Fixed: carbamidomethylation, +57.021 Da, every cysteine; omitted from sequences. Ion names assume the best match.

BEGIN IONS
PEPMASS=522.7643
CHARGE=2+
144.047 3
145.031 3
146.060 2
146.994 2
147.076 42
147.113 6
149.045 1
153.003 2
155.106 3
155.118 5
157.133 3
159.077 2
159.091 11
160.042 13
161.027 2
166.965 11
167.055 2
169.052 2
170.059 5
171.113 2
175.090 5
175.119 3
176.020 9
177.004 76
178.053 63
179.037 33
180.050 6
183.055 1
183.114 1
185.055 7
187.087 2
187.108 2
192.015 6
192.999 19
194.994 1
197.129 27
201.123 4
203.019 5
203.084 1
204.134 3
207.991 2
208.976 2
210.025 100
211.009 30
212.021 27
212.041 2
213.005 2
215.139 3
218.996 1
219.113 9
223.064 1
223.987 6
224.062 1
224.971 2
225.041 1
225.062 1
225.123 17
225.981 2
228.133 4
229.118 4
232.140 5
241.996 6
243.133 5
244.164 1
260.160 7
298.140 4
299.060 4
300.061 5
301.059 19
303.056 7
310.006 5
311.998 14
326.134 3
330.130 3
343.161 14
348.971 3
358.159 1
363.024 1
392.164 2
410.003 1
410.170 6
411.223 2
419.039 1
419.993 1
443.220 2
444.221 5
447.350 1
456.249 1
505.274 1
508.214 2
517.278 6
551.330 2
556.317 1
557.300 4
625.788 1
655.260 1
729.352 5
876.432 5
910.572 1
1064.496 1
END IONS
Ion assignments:
* 147.076 = y1 +Q
* 260.160 = y2 +L
* 228.133 = b2 +LN
* 343.161 = b3 +D
* 456.249 = b4 +L
* 243.133 = y2-NH3
* 326.134 = b3-NH3
Peptide matches:
1. LNDLEEALQ (0.55)
Observed mass: 1043.514 Da

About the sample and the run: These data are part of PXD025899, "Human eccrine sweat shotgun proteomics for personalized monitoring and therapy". Origin (species): Homo sapiens. The sample: material: eccrine sweat; clinical group: healthy. The enzyme used for digestion was trypsin. MS used: Q Exactive Plus. Multiply charged fragments may be listed at their singly charged m/z, since the data were charge-deconvoluted.